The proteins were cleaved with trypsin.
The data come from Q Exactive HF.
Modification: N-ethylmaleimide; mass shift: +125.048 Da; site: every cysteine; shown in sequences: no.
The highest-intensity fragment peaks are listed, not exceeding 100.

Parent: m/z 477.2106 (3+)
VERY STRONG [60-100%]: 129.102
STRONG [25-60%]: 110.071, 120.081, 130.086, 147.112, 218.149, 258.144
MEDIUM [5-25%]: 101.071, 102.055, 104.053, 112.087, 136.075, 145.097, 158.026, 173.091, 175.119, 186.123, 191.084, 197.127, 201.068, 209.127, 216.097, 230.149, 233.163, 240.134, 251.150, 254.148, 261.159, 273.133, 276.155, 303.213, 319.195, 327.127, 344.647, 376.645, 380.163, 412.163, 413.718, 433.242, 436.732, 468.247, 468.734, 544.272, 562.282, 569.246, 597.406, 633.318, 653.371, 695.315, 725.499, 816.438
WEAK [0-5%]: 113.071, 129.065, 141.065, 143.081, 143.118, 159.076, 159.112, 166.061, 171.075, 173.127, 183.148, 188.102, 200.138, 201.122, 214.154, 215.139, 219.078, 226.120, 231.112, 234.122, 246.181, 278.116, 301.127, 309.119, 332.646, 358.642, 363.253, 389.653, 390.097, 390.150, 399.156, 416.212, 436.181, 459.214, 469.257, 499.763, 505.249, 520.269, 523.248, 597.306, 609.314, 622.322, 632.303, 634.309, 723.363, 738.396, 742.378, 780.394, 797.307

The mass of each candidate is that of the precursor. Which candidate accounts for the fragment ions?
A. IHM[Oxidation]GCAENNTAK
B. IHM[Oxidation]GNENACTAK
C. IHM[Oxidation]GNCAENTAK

C: IHM[Oxidation]GNCAENTAK. A count of matched b and y ions gives 5 for A, 5 for B and 10 for C.

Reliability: 0.99
Fragment annotation: imm. E at 102.055, imm. M at 104.053, imm. H at 110.071, y1-H2O at 129.102, y1-NH3 at 130.086, y1 at 147.112, y2-H2O at 200.138, y2-NH3 at 201.122, y2 at 218.149, b2 at 251.150, y5-NH3^2+ at 273.133, y3 at 319.195, b6-H2O^2+ at 390.150, b6^2+ at 399.156, y4-NH3 at 416.212, y4 at 433.242, b5-CH4SO at 505.249, y5-H2O at 544.272, y5 at 562.282, b5 at 569.246, y6 at 633.318, b6 at 797.307